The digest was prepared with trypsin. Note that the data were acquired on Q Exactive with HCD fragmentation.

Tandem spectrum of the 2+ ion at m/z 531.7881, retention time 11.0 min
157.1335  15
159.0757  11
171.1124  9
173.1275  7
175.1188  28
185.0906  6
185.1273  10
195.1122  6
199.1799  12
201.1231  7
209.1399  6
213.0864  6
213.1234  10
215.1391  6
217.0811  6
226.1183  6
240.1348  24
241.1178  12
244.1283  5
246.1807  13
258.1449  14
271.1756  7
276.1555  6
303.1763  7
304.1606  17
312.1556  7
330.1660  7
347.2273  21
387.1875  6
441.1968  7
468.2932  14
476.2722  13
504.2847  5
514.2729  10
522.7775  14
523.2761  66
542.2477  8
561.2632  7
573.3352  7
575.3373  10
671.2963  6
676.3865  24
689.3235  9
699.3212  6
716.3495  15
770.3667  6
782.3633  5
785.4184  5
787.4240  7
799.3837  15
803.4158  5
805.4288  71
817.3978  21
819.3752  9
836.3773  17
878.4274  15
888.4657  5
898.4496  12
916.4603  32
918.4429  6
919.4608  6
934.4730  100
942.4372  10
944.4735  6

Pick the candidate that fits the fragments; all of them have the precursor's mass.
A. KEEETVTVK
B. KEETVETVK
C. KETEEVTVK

B, namely KEETVETVK.

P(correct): 0.99
Marked peaks:
y8+ 934.4730
y7+ 805.4288
precursor-NH3++ 523.2761
b8+ 916.4603
y6+ 676.3865
b2-H2O+ 240.1348
y3+ 347.2273
b7+ 817.3978
b7-H2O+ 799.3837
b6+ 716.3495
b2+ 258.1449
precursor-H2O++ 522.7775
y2+ 246.1807
y4+ 476.2722
b8-H2O+ 898.4496
b2-NH3+ 241.1178
y5+ 575.3373
internal ETV 330.1660
internal TV-CO 173.1275
y7-H2O+ 787.4240
internal TV 201.1231
internal ETV-H2O 312.1556
b6-NH3+ 699.3212
b3+ 387.1875
a8+ 888.4657